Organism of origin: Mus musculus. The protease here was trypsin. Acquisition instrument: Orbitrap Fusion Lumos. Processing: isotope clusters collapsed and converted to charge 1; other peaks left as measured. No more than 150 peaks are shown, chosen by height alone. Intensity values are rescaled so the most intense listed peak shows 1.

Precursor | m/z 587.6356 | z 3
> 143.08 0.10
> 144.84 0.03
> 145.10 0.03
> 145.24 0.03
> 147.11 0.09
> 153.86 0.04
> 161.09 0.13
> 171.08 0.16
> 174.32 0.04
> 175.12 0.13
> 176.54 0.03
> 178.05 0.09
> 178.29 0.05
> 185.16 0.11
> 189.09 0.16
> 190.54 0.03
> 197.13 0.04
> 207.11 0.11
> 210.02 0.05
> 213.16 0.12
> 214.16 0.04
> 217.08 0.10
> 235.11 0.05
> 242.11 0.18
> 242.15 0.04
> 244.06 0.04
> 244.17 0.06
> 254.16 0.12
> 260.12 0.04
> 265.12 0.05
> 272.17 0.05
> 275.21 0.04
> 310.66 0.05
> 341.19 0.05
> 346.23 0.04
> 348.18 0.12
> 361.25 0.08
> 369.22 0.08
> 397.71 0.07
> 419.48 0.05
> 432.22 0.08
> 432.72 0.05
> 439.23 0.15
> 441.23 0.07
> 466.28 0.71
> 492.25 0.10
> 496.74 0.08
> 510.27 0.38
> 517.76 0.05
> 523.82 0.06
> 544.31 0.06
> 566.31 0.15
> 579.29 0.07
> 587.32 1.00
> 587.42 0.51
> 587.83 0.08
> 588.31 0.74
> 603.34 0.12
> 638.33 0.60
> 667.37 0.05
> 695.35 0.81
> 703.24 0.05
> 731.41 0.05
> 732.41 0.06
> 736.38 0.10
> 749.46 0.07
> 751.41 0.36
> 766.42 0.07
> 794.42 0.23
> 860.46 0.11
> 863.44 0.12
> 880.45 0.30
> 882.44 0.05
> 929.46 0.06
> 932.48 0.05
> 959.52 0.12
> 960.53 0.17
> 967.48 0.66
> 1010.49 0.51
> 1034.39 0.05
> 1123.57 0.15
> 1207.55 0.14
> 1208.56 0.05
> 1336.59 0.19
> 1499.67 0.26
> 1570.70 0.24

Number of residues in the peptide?
Length: 15 residues.

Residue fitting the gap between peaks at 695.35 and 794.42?
Measured gap 99.07 versus residue mass 99.07: a match to valine (V).

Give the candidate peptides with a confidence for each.
RPSPQEVSELQATYR (confident, 99%)

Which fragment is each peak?
mz,ion
175.12,y1+
189.09,internal-SE-CO
217.08,internal-SE
254.16,b2+
265.12,internal-TY
310.66,y5-H2O++
348.18,b6++
397.71,b7++
432.22,b8-H2O++
432.72,b8-NH3++
439.23,y3+
441.23,b8++
492.25,y4-H2O+
496.74,b9-H2O++
510.27,y4+
566.31,b5+
638.33,y5+
695.35,b6+
751.41,y6+
766.42,a7+
794.42,b7+
863.44,b8-H2O+
880.45,y7+
967.48,y8+
1010.49,b9+
1123.57,b10+

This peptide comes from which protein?
Activating signal cointegrator 1 (Trip4, Q9QXN3), residues 475 to 489.

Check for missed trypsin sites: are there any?
None were missed.